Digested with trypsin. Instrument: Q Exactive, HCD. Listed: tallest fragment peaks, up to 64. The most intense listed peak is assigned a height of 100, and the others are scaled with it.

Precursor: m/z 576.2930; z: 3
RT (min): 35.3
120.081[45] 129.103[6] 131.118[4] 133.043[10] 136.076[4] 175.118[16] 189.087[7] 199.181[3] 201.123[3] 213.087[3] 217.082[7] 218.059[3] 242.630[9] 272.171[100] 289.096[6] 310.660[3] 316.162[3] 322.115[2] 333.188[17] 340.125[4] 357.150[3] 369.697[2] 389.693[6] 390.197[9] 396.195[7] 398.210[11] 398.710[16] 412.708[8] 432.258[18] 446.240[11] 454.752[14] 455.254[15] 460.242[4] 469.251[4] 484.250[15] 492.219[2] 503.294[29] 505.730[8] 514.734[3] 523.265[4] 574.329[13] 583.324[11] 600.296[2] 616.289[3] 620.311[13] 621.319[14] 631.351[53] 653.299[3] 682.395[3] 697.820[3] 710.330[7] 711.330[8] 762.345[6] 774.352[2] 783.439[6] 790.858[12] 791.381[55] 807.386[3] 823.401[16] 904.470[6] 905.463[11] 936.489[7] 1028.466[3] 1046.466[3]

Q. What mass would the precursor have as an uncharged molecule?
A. First m/z − 1.00728, then × 3: 1725.857 Da.

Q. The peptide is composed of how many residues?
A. It has 15 residues.

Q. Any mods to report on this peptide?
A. Yes. Modification(s): a diglycine remnant of ubiquitin on K4 and carbamidomethylation on C8.

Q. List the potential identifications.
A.
1. DSHK[GG]QLLC[Carbamidomethyl]GAAVGTR - 0.99

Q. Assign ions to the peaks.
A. 175.118 -> y1 | 333.188 -> y3 | 432.258 -> y4 | 503.294 -> y5 | 574.329 -> y6 | 631.351 -> y7 | 791.381 -> y8 | 396.195 -> y8^2 | 904.470 -> y9 | 340.125 -> b3 | 710.330 -> b5 | 823.401 -> b6 | 936.489 -> b7 | 316.162 -> y3-NH3 | 774.352 -> y8-NH3 | 322.115 -> b3-H2O | 289.096 -> C[Carbamidomethyl]GA internal | 133.043 -> imm. C(cam)

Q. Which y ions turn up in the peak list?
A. y1, y3, y4, y5, y6, y7, y8 and y9.